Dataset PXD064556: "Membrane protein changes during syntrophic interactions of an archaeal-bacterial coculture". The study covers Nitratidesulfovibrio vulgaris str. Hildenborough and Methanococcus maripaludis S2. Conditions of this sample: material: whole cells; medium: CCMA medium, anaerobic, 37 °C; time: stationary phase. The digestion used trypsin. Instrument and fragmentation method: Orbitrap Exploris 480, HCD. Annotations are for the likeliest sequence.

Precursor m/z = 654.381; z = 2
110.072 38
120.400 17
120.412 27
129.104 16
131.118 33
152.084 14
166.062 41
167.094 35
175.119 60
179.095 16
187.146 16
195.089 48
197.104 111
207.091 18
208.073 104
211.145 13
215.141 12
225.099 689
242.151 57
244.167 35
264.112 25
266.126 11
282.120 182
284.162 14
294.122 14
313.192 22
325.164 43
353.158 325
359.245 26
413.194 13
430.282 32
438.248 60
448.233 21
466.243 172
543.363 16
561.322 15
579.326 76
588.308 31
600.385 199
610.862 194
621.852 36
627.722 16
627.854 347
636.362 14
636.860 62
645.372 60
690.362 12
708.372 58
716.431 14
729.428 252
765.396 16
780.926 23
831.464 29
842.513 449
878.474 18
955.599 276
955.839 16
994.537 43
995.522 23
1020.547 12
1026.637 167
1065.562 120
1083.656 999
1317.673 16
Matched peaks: 1083.66 is y11 | 225.10 is b2 | 842.51 is y8 | 353.16 is b4 | 955.60 is y9 | 729.43 is y7 | 600.39 is y6 | 610.86 is y12 2+ | 282.12 is b3 | 466.24 is b5 | 1026.64 is y10 | 197.10 is a2 | 579.33 is b6 | 438.25 is a5 | 175.12 is y1 | 645.37 is prec-H2O 2+ | 708.37 is b7 | 242.15 is internal GAI | 195.09 is internal HG | 325.16 is a4 | 110.07 is immonium H | 167.09 is internal HG-CO | 430.28 is y4 | 359.25 is y3 | 264.11 is b3-H2O | 448.23 is b5-H2O | 207.09 is b2-H2O | 878.47 is b9 | 765.40 is b8 | 543.36 is y5 | 561.32 is b6-H2O | 1020.55 is b11 | 690.36 is b7-H2O | 266.13 is internal HGA
Putative IDs:
1) SHGAILEGLAALR - confident, 99%
PTMs: none; Calculated mass: 1306.7357 Da; Explained intensity: 80%; Cleavages seen: 12 of 12; From protein: D-lactate dehydrogenase (cytochrome) (DVU_0253, Q72FG1); Organism: Nitratidesulfovibrio vulgaris; Residues the ladder does not order: none